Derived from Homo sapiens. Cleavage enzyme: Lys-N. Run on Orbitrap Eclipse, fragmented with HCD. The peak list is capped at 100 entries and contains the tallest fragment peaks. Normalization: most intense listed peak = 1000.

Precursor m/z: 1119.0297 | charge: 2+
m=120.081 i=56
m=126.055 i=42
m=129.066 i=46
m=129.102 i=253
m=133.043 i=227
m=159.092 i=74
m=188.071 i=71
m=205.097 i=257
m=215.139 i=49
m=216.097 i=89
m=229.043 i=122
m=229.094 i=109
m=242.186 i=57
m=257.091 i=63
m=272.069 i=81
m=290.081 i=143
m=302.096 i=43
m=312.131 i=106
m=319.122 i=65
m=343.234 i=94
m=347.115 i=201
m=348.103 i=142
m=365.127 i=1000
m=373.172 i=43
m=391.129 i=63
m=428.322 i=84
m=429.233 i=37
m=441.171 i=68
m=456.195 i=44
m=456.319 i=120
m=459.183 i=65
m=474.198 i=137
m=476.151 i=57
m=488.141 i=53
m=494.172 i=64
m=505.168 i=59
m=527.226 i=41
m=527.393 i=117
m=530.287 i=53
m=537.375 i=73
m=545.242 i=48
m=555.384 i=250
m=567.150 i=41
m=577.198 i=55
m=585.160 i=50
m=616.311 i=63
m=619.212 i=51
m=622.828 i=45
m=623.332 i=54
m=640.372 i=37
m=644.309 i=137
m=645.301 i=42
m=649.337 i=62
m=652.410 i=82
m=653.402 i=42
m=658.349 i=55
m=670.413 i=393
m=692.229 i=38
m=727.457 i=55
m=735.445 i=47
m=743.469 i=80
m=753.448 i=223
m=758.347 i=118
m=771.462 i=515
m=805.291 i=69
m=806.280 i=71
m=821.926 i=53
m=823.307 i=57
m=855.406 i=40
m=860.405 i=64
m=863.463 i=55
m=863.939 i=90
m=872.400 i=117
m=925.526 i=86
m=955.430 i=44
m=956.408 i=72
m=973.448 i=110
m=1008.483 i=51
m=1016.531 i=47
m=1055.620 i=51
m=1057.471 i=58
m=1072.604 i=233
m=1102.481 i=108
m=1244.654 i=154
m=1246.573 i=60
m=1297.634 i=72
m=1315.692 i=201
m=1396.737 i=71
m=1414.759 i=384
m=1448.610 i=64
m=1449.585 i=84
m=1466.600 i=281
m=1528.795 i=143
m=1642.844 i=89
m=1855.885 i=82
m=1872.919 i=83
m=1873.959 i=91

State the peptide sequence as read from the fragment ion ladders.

Precursor record: m/z 1119.0297 | charge 2+ | neutral mass 2236.045 Da.

Reading the y ions from the C-terminus, with water plus a proton (19.018) as the start:
y1 205.097: +186.079 = W
y2 365.127: +160.030 = C(+57.02)
y3 494.172: +129.045 = E
y? 823.307: +329.135 = an open gap
y? 1466.600: +643.293 = an open gap
Step from the final y ion to the whole peptide (MH+): 770.45 = an open gap

b series, N-terminal residue first, counted from a proton (1.007):
b2 242.186: +241.179 = maybe K + L/I; order not shown
b3 343.234: +101.048 = T
b4 456.319: +113.085 = L/I
b5 555.384: +99.065 = V
b6 670.413: +115.029 = D
b7 771.462: +101.049 = T
b9 925.526: +154.064 = maybe G + P; order not shown
b10 1072.604: +147.078 = F
b12 1244.654: +172.050 = maybe D + G; order not shown
b13 1315.692: +71.038 = A
b14 1414.759: +99.067 = V
b15 1528.795: +114.036 = N
b16 1642.844: +114.049 = N
b18 1872.919: +230.075 = maybe E + T; order not shown
Step from the last b ion to MH+ less water: 346.12 = maybe C(+57.02) + W; order not shown

The complement of y 494.172 lies 101.04 from b 1642.844: T

Result: <241.179>TLVDT<154.064>F<172.050>AVNNTEC[Carbamidomethyl]W, incomplete where a mass is shown. Any L could be I.

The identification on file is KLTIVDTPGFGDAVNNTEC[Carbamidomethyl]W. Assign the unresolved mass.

- KL: calculated 241.179, observed 241.179
- PG: calculated 154.074, observed 154.064
- GD: calculated 172.048, observed 172.050
Whole peptide: calculated 2236.047 Da, measured 2236.045.

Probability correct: 99%
Interpreted peaks: 365.127 -> y2 | 771.462 -> b7 | 670.413 -> b6 | 1414.759 -> b14 | 1466.600 -> y13 | 205.097 -> y1 | 555.384 -> b5 | 1072.604 -> b10 | 133.043 -> immonium C(cam) | 753.448 -> b7-H2O | 347.115 -> y2-H2O | 1315.692 -> b13 | 1244.654 -> b12 | 1528.795 -> b15 | 290.081 -> int EC[Carbamidomethyl] | 474.198 -> int PGFGD | 456.319 -> b4 | 527.393 -> a5 | 229.094 -> int NN | 343.234 -> b3 | 863.939 -> b17-NH3²⁺ | 216.097 -> int NT | 1642.844 -> b16 | 925.526 -> b9 | 428.322 -> a4 | 1449.585 -> y13-NH3 | 1872.919 -> b18 | 652.410 -> b6-H2O | 272.069 -> int EC[Carbamidomethyl]-H2O | 743.469 -> a7 | 159.092 -> immonium W | 537.375 -> b5-H2O | 806.280 -> y6-NH3 | 1396.737 -> b14-H2O | 805.291 -> y6-H2O | 459.183 -> int NNTE | 494.172 -> y3 | 391.129 -> int TEC[Carbamidomethyl] | 649.337 -> b13-H2O²⁺ | 505.168 -> int NTEC[Carbamidomethyl] | 823.307 -> y6 | 242.186 -> b2 | 120.081 -> immonium F | 658.349 -> b13²⁺ | 623.332 -> b12²⁺ M+1 | 821.926 -> b16²⁺ | 1008.483 -> b19-NH3²⁺ | 215.139 -> int LT | 622.828 -> b12²⁺ | 692.229 -> y5-NH3 | 429.233 -> int TIVD